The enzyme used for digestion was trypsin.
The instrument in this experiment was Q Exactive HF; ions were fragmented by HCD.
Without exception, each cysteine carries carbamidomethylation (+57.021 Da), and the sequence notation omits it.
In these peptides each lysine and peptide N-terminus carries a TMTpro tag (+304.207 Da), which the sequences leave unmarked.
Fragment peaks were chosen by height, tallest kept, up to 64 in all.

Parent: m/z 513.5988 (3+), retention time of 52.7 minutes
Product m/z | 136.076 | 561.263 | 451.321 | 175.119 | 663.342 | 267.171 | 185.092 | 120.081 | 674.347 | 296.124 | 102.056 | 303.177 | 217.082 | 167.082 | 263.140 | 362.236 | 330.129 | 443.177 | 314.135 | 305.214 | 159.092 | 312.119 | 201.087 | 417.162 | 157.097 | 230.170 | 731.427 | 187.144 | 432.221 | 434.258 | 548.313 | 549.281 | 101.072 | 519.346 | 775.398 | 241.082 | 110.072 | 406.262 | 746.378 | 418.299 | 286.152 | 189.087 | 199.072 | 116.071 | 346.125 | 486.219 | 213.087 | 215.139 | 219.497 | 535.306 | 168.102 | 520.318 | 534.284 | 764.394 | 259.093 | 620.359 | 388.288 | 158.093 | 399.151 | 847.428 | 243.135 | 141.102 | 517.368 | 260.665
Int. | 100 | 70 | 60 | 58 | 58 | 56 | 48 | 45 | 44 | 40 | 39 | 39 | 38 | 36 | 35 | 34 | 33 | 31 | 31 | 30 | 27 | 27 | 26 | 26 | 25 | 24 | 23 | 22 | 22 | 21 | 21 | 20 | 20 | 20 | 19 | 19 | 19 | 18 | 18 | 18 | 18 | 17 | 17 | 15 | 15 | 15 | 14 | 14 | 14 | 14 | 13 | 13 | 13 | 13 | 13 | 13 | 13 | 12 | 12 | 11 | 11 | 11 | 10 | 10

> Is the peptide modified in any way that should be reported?
No.

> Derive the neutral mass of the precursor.
Multiplying (m/z − 1.00728) by 3 gives a neutral mass of 1537.775 Da.

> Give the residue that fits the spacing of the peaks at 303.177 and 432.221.
The distance between the peaks is 129.044, which fits the residue mass of glutamate (E), 129.043.

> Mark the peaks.
175.119 = y1, 303.177 = y2, 432.221 = y3, 561.263 = y4, 674.347 = y5, 775.398 = y6, 362.236 = b1, 548.313 = b2, 663.342 = b3, 764.394 = b4, 158.093 = y1-NH3, 286.152 = y2-NH3, 746.378 = b4-H2O, 847.428 = b5-H2O, 520.318 = a2, 101.072 = immonium Q, 102.056 = immonium E, 159.092 = immonium W, 305.214 = tag ion

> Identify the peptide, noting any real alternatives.
- GWDTTIEEQR	very high

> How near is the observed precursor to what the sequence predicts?
Against the calculated m/z of 513.5972, the error is +3.1 ppm.